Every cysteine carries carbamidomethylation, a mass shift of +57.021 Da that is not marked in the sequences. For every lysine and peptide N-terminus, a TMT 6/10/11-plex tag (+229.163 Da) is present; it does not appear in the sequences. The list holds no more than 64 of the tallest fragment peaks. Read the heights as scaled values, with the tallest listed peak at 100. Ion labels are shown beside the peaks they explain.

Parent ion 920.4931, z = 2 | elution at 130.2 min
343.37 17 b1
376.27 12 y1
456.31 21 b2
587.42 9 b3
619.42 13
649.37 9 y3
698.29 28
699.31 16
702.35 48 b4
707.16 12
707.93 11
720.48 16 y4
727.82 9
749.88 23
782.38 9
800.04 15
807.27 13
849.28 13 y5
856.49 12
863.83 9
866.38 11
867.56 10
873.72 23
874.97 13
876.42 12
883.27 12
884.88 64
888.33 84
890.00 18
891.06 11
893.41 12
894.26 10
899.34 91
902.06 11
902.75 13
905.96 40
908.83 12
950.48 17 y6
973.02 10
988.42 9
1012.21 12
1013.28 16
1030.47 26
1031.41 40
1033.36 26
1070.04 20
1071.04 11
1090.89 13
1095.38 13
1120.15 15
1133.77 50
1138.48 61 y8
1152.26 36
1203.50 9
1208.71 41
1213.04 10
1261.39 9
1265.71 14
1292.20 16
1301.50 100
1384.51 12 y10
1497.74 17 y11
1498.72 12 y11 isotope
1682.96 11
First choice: LIMDGMTEACIK
Confidence in the match: 99%
Modified residues: only the fixed ones
Elemental formula: C73[13C]8H140N16[15N]2O23S3
Calculated mass: 1838.9710 Da
Mass error: +0.4 ppm
Source protein: Brefeldin A-inhibited guanine nucleotide-exchange protein 3 (ARFGEF3, Q5TH69)
Protein positions: 406-417
Order not shown by the fragments: G5-M6, C10-I11

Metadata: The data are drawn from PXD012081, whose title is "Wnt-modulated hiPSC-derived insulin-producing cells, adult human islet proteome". Derived from Homo sapiens. Experimental condition: run type: fraction series; material: hiPSC-derived pancreatic endocrine cells and adult pancreatic islets (mixed in TMT pool); extract: basic pH reversed-phase peptide fraction. Cleaved with trypsin. Tandem mass spectra were obtained on Orbitrap Fusion by means of CID fragmentation. Fragment m/z values are accurate only to about 0.5.